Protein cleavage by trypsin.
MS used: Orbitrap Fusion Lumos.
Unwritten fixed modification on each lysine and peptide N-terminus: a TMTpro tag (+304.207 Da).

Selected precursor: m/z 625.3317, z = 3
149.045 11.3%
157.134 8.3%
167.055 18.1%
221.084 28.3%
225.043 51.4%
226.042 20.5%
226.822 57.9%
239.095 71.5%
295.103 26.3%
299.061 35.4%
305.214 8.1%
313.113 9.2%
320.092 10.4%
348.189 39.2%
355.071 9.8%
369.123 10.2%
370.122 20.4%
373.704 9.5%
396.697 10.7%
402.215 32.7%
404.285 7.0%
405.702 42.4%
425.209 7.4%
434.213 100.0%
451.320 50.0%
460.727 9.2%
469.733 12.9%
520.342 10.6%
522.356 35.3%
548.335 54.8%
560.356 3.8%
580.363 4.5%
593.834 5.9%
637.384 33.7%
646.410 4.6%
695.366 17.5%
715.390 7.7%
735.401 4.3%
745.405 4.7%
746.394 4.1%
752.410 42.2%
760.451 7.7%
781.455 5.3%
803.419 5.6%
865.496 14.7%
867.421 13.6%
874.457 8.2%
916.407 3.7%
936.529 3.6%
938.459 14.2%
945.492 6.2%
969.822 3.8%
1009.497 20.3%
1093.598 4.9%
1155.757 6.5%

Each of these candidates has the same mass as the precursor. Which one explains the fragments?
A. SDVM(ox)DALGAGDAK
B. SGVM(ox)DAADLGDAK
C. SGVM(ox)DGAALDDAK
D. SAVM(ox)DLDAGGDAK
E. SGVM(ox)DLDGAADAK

Candidate C, SGVM(ox)DGAALDDAK.

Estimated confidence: 0.99
Ions assigned:
- 451.320: y1
- 522.356: y2
- 637.384: y3
- 752.410: y4
- 865.496: y5
- 936.529: y6
- 548.335: b3
- 695.366: b4
- 867.421: b6
- 938.459: b7
- 1009.497: b8
- 803.419: b6-CH4SO
- 874.457: b7-CH4SO
- 945.492: b8-CH4SO
- 520.342: a3
- 320.092: internal M(ox)DG
- 305.214: whole tag